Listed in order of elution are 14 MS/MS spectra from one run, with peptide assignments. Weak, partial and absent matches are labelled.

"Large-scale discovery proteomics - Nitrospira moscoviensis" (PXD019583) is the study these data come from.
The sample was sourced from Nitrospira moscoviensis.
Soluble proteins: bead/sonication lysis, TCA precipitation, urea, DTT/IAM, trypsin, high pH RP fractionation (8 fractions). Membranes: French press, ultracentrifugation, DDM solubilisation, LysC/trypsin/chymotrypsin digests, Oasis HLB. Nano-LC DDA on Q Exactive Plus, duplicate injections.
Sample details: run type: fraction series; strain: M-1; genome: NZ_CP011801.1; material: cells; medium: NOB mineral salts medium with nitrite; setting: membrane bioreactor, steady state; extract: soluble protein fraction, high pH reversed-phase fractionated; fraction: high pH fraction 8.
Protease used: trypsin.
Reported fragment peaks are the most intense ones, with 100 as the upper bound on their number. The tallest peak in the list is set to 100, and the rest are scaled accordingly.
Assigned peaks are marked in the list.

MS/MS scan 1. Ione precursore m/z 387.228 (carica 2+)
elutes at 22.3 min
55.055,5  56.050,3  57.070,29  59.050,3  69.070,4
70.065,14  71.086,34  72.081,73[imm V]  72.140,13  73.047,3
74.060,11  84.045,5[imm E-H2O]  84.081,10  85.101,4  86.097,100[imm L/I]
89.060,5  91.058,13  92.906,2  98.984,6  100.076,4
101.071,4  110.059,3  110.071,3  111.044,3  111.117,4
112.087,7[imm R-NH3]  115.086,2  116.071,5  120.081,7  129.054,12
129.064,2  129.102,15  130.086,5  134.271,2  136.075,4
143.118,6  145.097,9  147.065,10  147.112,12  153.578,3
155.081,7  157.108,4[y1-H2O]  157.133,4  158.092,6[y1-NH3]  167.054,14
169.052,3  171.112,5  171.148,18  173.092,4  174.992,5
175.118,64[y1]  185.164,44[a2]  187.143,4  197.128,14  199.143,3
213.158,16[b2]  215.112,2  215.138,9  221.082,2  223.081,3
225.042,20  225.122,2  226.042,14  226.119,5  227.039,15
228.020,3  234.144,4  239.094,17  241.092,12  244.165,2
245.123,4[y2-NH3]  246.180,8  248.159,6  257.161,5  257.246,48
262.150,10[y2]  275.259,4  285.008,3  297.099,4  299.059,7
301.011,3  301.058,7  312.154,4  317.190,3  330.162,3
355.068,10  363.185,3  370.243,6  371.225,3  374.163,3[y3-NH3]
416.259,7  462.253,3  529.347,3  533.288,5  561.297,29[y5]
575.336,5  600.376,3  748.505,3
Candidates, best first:
1. VIGIESR	low

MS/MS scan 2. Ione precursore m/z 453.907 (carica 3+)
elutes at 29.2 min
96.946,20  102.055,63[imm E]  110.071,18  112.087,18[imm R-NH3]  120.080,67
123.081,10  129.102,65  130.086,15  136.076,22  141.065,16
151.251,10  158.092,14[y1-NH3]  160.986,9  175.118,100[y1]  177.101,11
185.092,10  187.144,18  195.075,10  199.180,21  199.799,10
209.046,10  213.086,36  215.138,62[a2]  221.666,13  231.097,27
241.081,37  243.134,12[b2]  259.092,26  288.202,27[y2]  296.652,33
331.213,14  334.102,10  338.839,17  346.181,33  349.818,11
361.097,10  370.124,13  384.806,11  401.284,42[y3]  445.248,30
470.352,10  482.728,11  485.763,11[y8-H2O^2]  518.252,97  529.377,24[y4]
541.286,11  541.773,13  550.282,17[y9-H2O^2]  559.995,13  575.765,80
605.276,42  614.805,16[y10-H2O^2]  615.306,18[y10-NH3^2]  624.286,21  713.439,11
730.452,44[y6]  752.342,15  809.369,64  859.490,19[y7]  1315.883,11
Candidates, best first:
1. LEEEESNKLLR	high
Mods: none
Share of listed intensity explained: 31%
Protein match: Negative regulator of genetic competence ClpC/MecB (clpC, A0A0K2GD33)
Likely also present: VGFC[+57.0215]VGNR, charge 2, m/z 454.72; its peaks: y3 346.181, y4 445.248, y5 605.276, y6 752.342, y7 809.369

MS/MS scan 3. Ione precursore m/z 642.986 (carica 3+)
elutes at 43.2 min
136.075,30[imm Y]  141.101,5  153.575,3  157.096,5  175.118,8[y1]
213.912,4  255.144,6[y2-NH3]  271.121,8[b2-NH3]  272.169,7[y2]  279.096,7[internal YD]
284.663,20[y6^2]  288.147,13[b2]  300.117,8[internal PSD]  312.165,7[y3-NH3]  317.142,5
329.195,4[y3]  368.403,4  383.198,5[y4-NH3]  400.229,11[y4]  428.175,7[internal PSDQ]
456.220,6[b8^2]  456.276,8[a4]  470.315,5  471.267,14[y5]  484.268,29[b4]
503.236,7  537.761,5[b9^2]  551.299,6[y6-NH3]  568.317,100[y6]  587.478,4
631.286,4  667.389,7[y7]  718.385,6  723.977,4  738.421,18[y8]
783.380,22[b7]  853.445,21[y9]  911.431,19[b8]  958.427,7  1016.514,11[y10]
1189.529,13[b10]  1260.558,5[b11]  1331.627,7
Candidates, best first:
1. MRPVPSDQYDAVPAAGPR	high
Mods: none
Share of listed intensity explained: 86%
Protein match: Phosphate-starvation-inducible E (NITMOv2_2985, A0A0K2GEK3)

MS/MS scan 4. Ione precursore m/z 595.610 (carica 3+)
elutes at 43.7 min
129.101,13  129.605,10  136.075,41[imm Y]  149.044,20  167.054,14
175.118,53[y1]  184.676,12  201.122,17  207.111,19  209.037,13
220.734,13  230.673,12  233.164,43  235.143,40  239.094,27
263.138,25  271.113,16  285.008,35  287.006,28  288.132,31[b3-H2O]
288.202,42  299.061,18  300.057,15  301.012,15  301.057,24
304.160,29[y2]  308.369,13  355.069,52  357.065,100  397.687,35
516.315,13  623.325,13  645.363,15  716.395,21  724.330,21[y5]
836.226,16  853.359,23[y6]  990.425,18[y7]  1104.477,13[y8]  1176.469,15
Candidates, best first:
1. ASFIYVNHEYQEER	fairly high
Mods: none
Share of listed intensity explained: 23%
Protein match: NADH-quinone oxidoreductase, subunit F (nuoF, A0A0K2GHL7)

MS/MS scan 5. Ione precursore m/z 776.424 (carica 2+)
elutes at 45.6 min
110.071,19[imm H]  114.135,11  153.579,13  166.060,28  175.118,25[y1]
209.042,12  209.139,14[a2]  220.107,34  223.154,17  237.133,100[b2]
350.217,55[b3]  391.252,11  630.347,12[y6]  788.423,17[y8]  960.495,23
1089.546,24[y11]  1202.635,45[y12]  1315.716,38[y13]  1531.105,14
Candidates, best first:
1. VHILETASAGPLSTR	high
Mods: none
Share of listed intensity explained: 68%
Protein match: Sigma-54 dependent transcriptional regulator (NITMOv2_0015, A0A0K2G6I8)

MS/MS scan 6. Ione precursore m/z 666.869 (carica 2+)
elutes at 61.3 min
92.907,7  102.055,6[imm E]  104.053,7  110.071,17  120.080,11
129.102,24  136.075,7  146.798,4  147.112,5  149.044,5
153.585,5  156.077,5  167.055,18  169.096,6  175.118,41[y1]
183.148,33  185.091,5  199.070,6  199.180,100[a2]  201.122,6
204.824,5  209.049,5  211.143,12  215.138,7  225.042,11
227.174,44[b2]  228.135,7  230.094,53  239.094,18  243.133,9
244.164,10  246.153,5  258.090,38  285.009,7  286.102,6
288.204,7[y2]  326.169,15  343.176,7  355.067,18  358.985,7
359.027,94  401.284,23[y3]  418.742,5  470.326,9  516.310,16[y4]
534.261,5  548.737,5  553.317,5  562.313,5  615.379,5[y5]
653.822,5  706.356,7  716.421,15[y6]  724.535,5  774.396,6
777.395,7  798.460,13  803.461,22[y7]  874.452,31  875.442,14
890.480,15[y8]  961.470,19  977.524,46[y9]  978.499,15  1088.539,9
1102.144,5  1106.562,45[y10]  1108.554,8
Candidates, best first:
1. LLESSSTVDLLR	high
Mods: none
Share of listed intensity explained: 36%
Protein match: Lon protease (lon, A0A0K2GCP9)

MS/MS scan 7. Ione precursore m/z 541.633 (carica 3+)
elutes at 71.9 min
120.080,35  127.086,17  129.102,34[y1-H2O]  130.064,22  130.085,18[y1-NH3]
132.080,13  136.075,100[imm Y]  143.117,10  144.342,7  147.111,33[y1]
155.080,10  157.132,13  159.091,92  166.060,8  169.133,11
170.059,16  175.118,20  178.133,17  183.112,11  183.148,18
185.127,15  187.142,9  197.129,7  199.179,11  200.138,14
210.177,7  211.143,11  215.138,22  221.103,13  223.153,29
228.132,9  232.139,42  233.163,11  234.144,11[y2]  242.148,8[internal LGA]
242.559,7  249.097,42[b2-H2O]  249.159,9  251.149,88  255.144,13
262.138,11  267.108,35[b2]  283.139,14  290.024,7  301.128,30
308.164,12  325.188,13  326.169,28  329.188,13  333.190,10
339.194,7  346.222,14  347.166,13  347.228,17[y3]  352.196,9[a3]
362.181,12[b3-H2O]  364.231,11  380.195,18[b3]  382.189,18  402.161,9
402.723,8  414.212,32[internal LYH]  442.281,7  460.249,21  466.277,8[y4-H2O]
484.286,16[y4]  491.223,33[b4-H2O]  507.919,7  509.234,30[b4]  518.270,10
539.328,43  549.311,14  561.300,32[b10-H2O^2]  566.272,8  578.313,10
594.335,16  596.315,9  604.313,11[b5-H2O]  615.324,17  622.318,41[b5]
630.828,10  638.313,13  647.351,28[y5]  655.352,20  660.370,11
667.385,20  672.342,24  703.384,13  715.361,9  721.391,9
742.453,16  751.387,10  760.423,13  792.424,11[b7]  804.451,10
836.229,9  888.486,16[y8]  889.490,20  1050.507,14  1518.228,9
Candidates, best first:
1. EHLELLGALYHLSK	high
Mods: none
Share of listed intensity explained: 32%
Protein match: Daunorubicin/doxorubicin resistance ATP-binding protein DrrA (drrA, A0A0K2G7I3)

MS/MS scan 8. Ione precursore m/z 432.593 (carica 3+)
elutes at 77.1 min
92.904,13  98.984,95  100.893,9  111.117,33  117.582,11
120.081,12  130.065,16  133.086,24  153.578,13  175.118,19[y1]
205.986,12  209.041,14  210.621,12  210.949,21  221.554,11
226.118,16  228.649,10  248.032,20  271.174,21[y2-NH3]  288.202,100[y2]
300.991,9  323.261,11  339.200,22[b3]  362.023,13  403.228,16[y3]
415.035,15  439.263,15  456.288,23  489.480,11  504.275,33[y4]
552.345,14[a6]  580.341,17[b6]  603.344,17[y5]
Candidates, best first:
1. IPQIAGIVTDLR	high
Mods: none
Share of listed intensity explained: 37%
Protein match: non-specific protein-tyrosine kinase (NITMOv2_3413, A0A0K2GFR4)

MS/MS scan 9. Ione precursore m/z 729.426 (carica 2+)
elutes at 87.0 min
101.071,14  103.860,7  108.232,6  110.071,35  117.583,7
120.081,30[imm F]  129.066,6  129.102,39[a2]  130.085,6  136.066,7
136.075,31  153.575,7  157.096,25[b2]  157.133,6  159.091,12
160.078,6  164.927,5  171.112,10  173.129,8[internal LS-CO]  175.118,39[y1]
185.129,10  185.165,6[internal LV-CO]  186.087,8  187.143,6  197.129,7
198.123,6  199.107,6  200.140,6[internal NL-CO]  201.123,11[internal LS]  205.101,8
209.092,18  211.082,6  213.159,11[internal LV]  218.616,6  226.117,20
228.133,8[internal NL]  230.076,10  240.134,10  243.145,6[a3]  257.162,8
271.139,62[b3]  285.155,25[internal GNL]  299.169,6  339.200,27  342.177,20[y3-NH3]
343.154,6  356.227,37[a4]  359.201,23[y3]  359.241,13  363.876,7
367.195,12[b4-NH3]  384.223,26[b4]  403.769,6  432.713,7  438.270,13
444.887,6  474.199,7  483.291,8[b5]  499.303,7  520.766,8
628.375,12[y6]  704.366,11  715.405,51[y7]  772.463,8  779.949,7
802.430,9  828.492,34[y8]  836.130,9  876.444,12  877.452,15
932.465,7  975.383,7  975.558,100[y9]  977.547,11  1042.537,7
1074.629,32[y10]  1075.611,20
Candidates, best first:
1. VGNLVFLSGVLPSR	high
Mods: none
Share of listed intensity explained: 54%
Protein match: Endoribonuclease L-PSP/chorismate mutase-like domain-containing protein (NITMOv2_2482, A0A0K2GD66)

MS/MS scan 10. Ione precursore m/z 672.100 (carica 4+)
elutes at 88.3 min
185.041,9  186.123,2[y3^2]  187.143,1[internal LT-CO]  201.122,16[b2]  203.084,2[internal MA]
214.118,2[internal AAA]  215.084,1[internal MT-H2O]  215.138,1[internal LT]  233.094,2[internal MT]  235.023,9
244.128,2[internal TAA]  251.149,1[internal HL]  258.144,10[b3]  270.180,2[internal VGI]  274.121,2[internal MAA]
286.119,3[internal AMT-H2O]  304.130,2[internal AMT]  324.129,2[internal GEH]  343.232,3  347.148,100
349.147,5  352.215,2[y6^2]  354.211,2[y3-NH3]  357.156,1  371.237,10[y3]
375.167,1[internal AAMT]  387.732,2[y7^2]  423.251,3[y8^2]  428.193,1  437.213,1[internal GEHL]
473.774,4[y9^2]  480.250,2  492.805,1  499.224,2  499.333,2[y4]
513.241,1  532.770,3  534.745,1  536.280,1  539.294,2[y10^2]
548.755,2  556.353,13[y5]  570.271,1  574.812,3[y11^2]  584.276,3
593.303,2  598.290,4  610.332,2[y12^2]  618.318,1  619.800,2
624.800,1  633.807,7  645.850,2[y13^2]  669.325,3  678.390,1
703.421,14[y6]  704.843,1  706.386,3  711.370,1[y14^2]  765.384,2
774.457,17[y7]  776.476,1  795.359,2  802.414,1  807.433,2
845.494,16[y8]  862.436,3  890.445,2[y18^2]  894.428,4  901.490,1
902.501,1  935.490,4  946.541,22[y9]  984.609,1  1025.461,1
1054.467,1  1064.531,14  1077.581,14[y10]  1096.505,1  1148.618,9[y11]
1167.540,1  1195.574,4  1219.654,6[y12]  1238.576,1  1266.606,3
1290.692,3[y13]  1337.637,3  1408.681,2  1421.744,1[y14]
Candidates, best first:
1. TVGIVGEHLTGAEMAAAMTAAFGKPVR	high
Mods: none
Share of listed intensity explained: 47%
Protein match: NmrA-like family domain-containing protein 1 (NMRAL, A0A0K2GHQ7)

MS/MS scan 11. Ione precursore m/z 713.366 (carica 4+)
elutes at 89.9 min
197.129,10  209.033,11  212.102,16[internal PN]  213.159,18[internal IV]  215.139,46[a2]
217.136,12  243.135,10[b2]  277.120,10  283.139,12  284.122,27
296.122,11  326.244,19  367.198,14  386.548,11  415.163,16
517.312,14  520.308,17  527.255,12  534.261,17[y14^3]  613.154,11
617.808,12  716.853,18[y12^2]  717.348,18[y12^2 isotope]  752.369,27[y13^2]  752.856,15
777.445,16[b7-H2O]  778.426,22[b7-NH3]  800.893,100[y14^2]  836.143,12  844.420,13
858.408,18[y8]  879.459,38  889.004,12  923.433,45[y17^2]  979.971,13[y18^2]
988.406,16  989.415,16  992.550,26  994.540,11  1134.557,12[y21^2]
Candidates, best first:
1. EIVKLPDPLGGMPAMWTRPNGMQVGR	fairly high
Mods: none
Share of listed intensity explained: 51%
Protein match: Gamma-glutamyl phosphate reductase (proA, A0A0K2GFW8)

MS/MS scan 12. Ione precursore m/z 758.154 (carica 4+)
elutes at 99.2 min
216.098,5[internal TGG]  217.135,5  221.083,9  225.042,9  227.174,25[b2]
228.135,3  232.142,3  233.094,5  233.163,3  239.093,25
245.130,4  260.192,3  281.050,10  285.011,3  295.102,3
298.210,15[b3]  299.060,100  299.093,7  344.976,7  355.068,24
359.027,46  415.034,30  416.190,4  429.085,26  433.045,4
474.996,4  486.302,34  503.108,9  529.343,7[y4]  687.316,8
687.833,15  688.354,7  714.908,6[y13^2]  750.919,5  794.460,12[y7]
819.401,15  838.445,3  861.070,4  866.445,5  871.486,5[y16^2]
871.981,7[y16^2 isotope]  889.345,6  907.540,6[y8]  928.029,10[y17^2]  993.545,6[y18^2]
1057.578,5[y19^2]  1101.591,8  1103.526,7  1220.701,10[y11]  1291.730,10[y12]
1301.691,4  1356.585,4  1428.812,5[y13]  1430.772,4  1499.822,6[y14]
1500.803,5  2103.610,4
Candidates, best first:
1. IIAMTGGGQSQMIEIAHAAELLGAHQILR	fairly high
Mods: none
Share of listed intensity explained: 22%
Protein match: Response regulator receiver domain (NITMOv2_3262, A0A0K2GGA3)

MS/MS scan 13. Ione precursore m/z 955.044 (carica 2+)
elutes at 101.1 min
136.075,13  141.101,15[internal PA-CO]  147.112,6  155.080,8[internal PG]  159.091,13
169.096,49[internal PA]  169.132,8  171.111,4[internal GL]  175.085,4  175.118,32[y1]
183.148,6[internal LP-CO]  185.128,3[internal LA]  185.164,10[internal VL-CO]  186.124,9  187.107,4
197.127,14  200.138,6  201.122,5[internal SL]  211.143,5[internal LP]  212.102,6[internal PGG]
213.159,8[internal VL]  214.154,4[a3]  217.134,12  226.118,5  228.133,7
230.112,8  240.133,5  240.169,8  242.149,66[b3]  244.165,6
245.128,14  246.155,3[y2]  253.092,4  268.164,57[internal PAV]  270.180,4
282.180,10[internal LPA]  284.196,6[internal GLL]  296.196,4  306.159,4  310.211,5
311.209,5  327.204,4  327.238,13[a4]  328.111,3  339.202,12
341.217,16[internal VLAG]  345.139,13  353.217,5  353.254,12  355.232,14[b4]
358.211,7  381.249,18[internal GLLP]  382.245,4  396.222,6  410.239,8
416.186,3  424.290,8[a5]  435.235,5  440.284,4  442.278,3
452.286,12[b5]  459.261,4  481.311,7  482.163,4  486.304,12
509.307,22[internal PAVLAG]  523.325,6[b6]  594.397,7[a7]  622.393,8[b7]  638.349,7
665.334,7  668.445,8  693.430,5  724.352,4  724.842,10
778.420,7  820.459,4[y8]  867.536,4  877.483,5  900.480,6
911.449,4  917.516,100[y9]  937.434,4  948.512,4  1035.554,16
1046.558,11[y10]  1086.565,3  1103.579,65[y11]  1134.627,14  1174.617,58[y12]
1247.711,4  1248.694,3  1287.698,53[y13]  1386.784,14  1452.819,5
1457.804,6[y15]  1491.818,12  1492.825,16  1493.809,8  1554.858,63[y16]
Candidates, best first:
1. AGLLPAVLAGEPGGSLFLAR	high
Mods: none
Share of listed intensity explained: 63%
Protein match: Glutamate 5-kinase (proB, A0A0K2G8X7)

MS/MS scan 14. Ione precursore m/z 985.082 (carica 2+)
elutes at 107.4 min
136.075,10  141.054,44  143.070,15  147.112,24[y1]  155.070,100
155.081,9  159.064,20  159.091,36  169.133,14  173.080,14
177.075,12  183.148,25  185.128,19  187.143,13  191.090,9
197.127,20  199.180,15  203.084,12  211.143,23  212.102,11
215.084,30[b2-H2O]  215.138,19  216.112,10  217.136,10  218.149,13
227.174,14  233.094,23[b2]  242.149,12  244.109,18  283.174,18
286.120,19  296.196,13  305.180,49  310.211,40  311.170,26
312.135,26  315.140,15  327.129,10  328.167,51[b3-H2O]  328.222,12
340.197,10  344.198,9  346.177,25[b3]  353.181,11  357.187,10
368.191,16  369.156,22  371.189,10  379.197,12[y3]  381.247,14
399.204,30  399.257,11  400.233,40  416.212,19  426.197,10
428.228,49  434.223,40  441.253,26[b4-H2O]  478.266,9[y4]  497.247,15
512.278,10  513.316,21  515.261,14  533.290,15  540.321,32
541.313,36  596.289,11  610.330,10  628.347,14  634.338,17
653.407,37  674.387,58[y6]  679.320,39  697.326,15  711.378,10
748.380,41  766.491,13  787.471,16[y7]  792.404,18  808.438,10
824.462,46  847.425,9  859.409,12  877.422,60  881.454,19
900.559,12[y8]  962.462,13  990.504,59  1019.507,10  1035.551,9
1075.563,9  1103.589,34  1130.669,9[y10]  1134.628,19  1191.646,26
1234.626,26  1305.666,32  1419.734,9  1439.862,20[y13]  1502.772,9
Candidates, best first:
1. MTILAPIVMVLLPVVMTK	fairly high
Mods: none
Share of listed intensity explained: 15%
Protein match: Uncharacterized protein (NITMOv2_0732, A0A0K2G884)